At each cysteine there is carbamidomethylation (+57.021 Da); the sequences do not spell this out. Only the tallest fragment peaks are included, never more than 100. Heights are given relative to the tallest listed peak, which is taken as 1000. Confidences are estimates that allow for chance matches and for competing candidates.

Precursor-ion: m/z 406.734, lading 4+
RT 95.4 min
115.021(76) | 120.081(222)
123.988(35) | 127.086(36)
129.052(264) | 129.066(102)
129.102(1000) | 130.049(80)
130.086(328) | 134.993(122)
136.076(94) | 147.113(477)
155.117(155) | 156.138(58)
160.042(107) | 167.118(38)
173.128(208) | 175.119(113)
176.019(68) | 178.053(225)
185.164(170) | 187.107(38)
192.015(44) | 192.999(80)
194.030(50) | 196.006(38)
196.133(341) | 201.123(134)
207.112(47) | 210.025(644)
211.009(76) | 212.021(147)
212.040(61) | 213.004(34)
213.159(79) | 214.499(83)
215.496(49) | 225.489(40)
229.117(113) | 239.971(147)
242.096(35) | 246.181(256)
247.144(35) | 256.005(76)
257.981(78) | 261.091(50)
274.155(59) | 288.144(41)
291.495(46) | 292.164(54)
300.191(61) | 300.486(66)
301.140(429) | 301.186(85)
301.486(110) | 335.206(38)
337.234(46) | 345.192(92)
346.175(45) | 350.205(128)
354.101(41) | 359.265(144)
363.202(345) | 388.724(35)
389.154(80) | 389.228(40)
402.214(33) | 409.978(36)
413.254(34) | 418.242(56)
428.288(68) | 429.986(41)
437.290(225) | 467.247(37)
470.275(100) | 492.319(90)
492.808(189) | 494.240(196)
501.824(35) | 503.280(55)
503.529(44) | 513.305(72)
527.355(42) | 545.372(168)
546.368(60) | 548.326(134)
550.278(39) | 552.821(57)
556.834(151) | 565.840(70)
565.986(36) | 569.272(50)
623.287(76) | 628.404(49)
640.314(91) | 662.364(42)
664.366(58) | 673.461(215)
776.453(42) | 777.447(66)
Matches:
1. KYAMEQSIKSVLVK: very strong
Elemental formula: C73H126N18O21S; Calculated mass: 1622.9066 Da; Intensity explained: 39%; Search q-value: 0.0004; Precursor neutral mass: 1622.907 Da; Order taken from the database: K1-Y2, S7-I8, S10-V11
Labelled peaks: y1-H2O+ (129.102) | y1-NH3+ (130.086) | imm Y (136.076) | y1+ (147.113) | y2+ (246.181) | b2-H2O+ (274.155) | b2+ (292.164) | internal-SVL (300.191) | a3+ (335.206) | y6++ (337.234) | b3-H2O+ (345.192) | b3-NH3+ (346.175) | y3+ (359.265) | b3+ (363.202) | y8-H2O++ (428.288) | y8++ (437.290) | y9-H2O++ (492.319) | y9-NH3++ (492.808) | b4+ (494.240) | y5-H2O+ (527.355) | y5+ (545.372) | y10-H2O++ (556.834) | y10++ (565.840) | b5+ (623.287) | y6+ (673.461)

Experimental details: Species in the dataset: Homo sapiens and Mus musculus. Protein digestion was performed with trypsin. MS/MS acquired on Q Exactive.